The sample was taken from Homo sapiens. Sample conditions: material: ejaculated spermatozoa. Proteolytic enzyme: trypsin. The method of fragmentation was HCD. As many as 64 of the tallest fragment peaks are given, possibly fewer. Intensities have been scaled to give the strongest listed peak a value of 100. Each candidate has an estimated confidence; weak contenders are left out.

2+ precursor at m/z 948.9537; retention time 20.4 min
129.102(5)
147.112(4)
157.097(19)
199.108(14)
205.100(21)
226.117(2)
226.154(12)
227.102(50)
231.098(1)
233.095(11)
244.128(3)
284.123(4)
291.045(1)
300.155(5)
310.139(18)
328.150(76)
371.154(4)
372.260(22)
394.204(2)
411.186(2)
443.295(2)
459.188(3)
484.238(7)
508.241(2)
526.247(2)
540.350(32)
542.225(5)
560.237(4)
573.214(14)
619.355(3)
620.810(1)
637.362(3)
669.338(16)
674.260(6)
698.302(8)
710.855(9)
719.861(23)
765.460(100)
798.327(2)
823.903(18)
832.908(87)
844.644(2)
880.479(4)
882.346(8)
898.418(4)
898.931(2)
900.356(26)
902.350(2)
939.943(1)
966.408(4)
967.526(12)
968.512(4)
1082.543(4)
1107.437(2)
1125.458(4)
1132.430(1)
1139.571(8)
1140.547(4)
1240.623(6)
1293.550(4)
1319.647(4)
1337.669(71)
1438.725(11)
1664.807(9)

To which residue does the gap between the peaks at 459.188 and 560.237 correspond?
Between the peaks lies a gap of 101.049, matching threonine (T), for which the residue mass is 101.048.

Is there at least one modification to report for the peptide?
No, nothing to report.

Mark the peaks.
147.112: y1 +K, 372.260: y3 +PK, 443.295: y4 +A, 540.350: y5 +P, 765.460: y7 +PQ, 880.479: y8 +D, 967.526: y9 +S, 1082.543: y10 +D, 1139.571: y11 +G, 1240.623: y12 +T, 620.810: y12²⁺, 1337.669: y13 +P, 669.338: y13²⁺, 1438.725: y14 +T, 719.861: y14²⁺, 1664.807: y16 +PE, 832.908: y16²⁺, 898.418: y17²⁺ +M, 233.095: b2 +TM, 459.188: b4 +PE, 560.237: b5 +T, 1132.430: b11, 129.102: y1-H2O, 1319.647: y13-H2O, 710.855: y14-H2O²⁺, 823.903: y16-H2O²⁺, 542.225: b5-H2O, 205.100: a2, 939.943: parent-H2O²⁺, 199.108: internal-TP, 226.117: internal-PQ, 226.154: internal-PK, 227.102: internal-PE, 231.098: internal-ET, 300.155: internal-TPT, 310.139: internal-PET-H2O, 328.150: internal-PET, 371.154: internal-PTGD, 526.247: internal-PETPT, 573.214: internal-PTGDSD, 619.355: internal-PQPAPK

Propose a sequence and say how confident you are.
TMPETPTGDSDPQPAPKK
Conf.: very high

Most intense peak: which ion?
The signal at m/z 765.460 corresponds to y7, namely the last 7 residues (PQPAPKK), charge 1+.

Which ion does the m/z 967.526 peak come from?
The peak at m/z 967.526 is the ion y9, which here means the last 9 residues (SDPQPAPKK), charge 1+.

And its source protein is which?
Sperm protein associated with the nucleus on the X chromosome B1 (SPANXB1, Q9NS25), residues 30 to 47.